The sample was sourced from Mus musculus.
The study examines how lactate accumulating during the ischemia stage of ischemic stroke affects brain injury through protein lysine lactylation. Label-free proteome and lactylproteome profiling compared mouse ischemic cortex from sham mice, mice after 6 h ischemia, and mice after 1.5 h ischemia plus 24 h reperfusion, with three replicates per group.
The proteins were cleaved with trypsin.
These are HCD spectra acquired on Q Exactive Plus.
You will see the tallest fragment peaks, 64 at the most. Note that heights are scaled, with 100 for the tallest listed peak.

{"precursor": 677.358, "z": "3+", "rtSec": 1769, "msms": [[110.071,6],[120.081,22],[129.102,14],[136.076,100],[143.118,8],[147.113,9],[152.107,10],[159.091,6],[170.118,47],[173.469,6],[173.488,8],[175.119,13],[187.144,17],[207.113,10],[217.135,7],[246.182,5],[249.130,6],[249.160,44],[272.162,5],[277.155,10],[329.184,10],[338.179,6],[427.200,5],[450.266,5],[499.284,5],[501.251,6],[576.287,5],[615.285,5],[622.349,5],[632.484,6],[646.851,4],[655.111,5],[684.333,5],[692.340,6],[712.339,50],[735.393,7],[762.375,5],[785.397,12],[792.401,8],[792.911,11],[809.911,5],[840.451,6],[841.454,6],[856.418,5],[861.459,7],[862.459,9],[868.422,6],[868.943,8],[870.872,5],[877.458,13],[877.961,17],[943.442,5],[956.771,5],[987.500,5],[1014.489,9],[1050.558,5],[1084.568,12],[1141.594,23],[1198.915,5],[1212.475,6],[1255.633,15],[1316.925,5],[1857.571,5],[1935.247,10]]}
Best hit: YLGLNK[+86.0368]NGPFKPNYYR, 90%
Mods: hydroxyisobutyrylation on K6; Monoisotopic mass: 2029.0421 Da; Intensity explained: 53%; Cleavages seen: 13 of 15; Observed mass: 2029.052 Da; Residues whose order the peaks leave open: Y1-L2, G3-L4
Annotated peaks: immonium F (120.081), immonium Y (136.076), y1 (175.119), a2 (249.160), b2 (277.155), internal NK[+86.0368] (329.184), y2 (338.179), y3 (501.251), y4 (615.285), y5 (712.339), y11^2 (735.393), y12^2 (792.401), y6 (840.451), y14-17^2 (868.943), y14^2 (877.458), y14^2 iso1 (877.961), y7 (987.500), y8 (1084.568), y9 (1141.594), y10 (1255.633)